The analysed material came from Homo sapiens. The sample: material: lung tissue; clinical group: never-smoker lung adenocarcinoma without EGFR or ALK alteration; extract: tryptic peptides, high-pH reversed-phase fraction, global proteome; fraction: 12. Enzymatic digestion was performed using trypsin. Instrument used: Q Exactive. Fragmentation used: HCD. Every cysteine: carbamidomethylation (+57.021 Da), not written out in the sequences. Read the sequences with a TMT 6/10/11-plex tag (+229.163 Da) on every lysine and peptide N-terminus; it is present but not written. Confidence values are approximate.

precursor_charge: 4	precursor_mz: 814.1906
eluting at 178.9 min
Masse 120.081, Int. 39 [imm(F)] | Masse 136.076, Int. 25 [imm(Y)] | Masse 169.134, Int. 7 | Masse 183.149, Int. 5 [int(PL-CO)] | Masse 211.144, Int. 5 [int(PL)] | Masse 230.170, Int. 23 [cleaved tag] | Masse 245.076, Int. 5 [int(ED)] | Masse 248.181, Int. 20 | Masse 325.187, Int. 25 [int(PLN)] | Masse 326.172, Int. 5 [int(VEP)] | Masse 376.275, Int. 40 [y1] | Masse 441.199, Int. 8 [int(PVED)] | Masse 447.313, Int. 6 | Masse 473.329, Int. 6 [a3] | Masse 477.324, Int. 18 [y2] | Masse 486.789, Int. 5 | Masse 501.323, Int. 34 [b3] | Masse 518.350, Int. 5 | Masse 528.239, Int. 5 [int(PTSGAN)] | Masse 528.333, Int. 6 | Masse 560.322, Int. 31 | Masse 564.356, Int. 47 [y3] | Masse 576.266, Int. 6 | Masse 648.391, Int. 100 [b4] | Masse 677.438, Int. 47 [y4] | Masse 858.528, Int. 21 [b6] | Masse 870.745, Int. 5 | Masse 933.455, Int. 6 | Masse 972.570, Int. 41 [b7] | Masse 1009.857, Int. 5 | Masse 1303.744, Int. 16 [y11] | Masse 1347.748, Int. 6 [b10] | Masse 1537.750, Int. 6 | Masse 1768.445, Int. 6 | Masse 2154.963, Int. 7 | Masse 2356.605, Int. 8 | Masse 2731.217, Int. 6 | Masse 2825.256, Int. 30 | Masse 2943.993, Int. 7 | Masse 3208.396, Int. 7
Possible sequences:
- TGIFPLNFVEPVEDYPTSGANVLSTK (confidence 0.90)
Modified residues: only the fixed ones
Elemental formula: C144[13C]8H235N31[15N]2O45
Calculated mass: 3252.7324 Da
Precursor mass error: +0.3 ppm
Matched intensity: 74%
Cleavages seen: 10 of 25
From protein: SH3 domain-containing protein 19 (SH3D19, Q5HYK7)
Protein's organism: Homo sapiens
Precursor neutral mass: 3252.733 Da
Order not fixed by the main ion series: T1-I3, P5-L6, F8-E10, P11-Y15, P16-V22